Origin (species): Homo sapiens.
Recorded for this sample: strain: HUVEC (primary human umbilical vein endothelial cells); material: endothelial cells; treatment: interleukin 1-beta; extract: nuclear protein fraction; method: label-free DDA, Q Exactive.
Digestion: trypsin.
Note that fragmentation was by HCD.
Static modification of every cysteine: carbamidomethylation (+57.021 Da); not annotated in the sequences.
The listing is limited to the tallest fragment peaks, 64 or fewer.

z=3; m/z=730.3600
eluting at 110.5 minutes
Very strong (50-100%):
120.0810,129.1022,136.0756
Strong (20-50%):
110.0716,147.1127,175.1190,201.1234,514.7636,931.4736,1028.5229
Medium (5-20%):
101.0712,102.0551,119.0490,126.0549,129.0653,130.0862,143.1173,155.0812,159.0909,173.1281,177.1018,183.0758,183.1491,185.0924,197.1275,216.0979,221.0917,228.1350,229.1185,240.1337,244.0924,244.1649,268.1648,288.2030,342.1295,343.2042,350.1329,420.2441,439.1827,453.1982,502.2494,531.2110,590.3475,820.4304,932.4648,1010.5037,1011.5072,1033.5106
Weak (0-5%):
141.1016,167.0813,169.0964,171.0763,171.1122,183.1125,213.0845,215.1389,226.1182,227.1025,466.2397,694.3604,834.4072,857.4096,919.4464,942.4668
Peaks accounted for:
147.1127	y1 +K
420.2441	y4 +SSV
590.3475	y6 +GI
834.4072	y8 +ED
931.4736	y9 +P
466.2397	y9(2+)
1028.5229	y10 +P
514.7636	y10(2+)
531.2110	b5
919.4464	b8 +FKL
1033.5106	b9 +N
129.1022	y1-H2O
130.0862	y1-NH3
1010.5037	y10-H2O
1011.5072	y10-NH3
942.4668	y17-H2O(2+)
183.0758	b2-H2O
342.1295	int(PED)
439.1827	int(PPED)
101.0712	imm. Q
102.0551	imm. E
120.0810	imm. F
Call: [Acetyl]-TGSNEFKLNQPPEDGISSVK (0.90)
Monoisotopic mass: 2188.0648 Da
Protein: Mitotic checkpoint protein BUB3 (BUB3, O43684)
Protein positions: 2-21
Protein's organism: Homo sapiens
Measured neutral mass: 2188.058 Da